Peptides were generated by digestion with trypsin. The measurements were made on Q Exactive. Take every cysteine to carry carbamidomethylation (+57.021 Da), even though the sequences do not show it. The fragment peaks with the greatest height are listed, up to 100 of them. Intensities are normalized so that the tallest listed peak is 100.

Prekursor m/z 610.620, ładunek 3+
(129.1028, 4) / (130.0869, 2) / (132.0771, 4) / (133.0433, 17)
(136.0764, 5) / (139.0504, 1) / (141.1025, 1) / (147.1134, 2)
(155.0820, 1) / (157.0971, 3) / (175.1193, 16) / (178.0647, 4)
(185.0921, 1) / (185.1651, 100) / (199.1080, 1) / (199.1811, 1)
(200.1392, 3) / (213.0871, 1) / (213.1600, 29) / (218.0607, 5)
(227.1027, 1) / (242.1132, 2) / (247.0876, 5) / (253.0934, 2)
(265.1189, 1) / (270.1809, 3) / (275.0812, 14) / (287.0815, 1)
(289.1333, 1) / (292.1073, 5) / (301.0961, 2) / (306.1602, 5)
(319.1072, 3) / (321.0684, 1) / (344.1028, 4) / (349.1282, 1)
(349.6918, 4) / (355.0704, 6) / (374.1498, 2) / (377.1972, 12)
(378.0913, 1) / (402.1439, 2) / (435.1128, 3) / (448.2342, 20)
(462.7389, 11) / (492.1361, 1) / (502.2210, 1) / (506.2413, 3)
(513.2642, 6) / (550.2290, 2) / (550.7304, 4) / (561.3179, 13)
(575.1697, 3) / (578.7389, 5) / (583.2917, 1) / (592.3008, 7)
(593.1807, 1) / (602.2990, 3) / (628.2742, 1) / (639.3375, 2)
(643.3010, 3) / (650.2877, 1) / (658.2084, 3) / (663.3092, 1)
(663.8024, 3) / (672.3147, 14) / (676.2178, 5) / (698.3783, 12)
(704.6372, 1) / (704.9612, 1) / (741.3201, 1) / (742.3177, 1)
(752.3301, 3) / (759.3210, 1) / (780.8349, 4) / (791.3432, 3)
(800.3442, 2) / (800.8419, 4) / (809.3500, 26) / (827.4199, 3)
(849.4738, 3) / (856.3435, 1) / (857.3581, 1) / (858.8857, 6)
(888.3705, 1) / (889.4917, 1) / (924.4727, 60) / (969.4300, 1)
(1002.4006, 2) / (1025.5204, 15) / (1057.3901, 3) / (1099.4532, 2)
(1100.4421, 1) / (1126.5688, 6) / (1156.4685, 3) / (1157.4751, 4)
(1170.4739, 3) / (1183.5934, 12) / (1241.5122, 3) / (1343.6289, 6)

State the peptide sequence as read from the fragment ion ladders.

With m/z 610.620 and charge 3+, the precursor has a neutral mass of 1828.838 Da.

Start at 19.018 (water plus a proton) and follow the y series from the C-terminus:
y1 175.1193: +156.1015 = R
y2 306.1602: +131.0409 = M
y3 377.1972: +71.0370 = A
y4 448.2342: +71.0370 = A
y5 561.3179: +113.0837 = L/I
y6 698.3783: +137.0604 = H
y7 827.4199: +129.0416 = E
y8 924.4727: +97.0528 = P
y9 1025.5204: +101.0477 = T
y10 1126.5688: +101.0484 = T
y11 1183.5934: +57.0246 = G
y12 1343.6289: +160.0355 = C(+57.02)
The whole peptide (MH+) lies 486.22 above the last y ion, matching an unread stretch

b ladder, read from the N-terminal end, beginning with a proton (1.007):
b2 213.1600: +212.1527 = perhaps L/I + V (order unknown)
b3 270.1809: +57.0209 = G

From b 270.1809, y 1343.6289 and the neutral mass: 217.04 = perhaps C(+57.02) + G (order unknown)

Partial sequence: (212.1527 Da)G(217.04 Da)CGTTPEHLAAMR. Read L as L or I.

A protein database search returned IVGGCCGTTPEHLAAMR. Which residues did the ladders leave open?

The gap of 212.1527 is IV, calculated 212.152.
The gap of 217.04 is GC[+57.0215], calculated 217.052.
Calculated mass 1828.838 Da; observed 1828.838 Da.

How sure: very high, 99%
Assigned peaks: 175.1193 [y1 +R]; 306.1602 [y2 +M]; 377.1972 [y3 +A]; 448.2342 [y4 +A]; 561.3179 [y5 +L]; 698.3783 [y6 +H]; 349.6918 [y6^2]; 827.4199 [y7 +E]; 924.4727 [y8 +P]; 462.7389 [y8^2]; 1025.5204 [y9 +T]; 513.2642 [y9^2]; 1126.5688 [y10 +T]; 1183.5934 [y11 +G]; 592.3008 [y11^2]; 1343.6289 [y12 +C]; 672.3147 [y12^2]; 752.3301 [y13^2 +C]; 780.8349 [y14^2 +G]; 809.3500 [y15^2 +G]; 858.8857 [y16^2 +V]; 213.1600 [b2 +IV]; 270.1809 [b3 +G]; 289.1333 [y2-NH3]; 583.2917 [y11-H2O^2]; 663.3092 [y12-H2O^2]; 663.8024 [y12-NH3^2]; 800.3442 [y15-H2O^2]; 800.8419 [y15-NH3^2]; 888.3705 [b9-H2O]; 185.1651 [a2]; 129.1028 [internal VG-CO]; 157.0971 [internal VG]; 199.1080 [internal TP]; 218.0607 [internal GC]; 227.1027 [internal PE]; 275.0812 [internal GGC]; 301.0961 [internal CGT-H2O]; 319.1072 [internal CGT]; 321.0684 [internal CC]; 374.1498 [internal VGGC]; 378.0913 [internal GCC]; 435.1128 [internal GGCC]; 133.0433 [imm. C(cam)]